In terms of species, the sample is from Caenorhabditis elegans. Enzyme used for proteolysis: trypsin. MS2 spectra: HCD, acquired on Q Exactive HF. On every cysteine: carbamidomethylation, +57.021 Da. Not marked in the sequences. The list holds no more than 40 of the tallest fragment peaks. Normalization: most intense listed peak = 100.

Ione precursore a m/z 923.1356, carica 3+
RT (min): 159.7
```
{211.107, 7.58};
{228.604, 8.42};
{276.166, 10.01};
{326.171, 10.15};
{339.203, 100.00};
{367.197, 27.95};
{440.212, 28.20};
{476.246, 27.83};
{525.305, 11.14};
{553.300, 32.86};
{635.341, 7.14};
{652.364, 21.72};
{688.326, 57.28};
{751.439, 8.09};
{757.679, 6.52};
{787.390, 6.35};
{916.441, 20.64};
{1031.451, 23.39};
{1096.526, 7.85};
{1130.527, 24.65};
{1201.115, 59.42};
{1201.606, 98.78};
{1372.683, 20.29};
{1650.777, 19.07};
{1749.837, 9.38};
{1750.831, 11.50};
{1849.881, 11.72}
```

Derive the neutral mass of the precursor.
2766.385 Da, calculated as (m/z − 1.00728) × 3.

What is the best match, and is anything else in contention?
1. (-17.03)-QVGVPLDNIVVFMNKVDEVPDAETR (0.99)

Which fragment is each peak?
- 211.107: b2
- 276.166: y2
- 326.171: int(PLD)
- 339.203: a4
- 367.197: b4
- 440.212: int(PLDN)
- 476.246: y4
- 553.300: int(PLDNI)
- 652.364: int(PLDNIV)
- 688.326: y6
- 787.390: y7
- 916.441: y8
- 1031.451: y9
- 1130.527: y10
- 1201.115: y21++
- 1372.683: y12
- 1650.777: y14
- 1749.837: y15
- 1750.831: y15 isotope

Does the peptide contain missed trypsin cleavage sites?
Missed after K15; count 1.

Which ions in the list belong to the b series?
b2 and b4.

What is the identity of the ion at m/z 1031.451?
The ion y9 accounts for m/z 1031.451: the last 9 residues (DEVPDAETR), charge 1+.